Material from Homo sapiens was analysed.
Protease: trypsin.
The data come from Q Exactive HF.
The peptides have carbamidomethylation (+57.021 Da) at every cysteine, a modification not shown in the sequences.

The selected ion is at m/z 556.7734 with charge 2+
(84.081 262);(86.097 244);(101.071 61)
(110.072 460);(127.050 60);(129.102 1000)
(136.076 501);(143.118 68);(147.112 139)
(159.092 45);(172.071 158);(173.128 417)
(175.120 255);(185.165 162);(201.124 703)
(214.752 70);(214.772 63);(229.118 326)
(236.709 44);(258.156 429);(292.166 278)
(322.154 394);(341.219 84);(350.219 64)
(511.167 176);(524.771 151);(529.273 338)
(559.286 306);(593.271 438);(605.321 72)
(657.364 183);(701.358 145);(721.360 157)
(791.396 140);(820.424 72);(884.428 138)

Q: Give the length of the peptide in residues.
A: 9 amino acid residues.

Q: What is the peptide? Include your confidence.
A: DIYKGVDM[Oxidation]R
Estimated probability: 99%

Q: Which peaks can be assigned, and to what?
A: {"K-NH3 immonium": 84.081, "L/I immonium": 86.097, "Y immonium": 136.076, "y1": 175.120, "a2": 201.124, "b2": 229.118, "y2-CH4SO": 258.156, "internal YK": 292.166, "y2": 322.154, "precursor-CH4SO++": 524.771, "y5-CH4SO": 529.273, "b5-H2O": 559.286, "y5": 593.271, "y6-CH4SO": 657.364, "y6": 721.360, "b7": 791.396, "y7": 884.428}

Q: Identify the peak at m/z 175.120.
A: The peak at m/z 175.120 is the ion y1, which here means the last residue (R), charge 1+.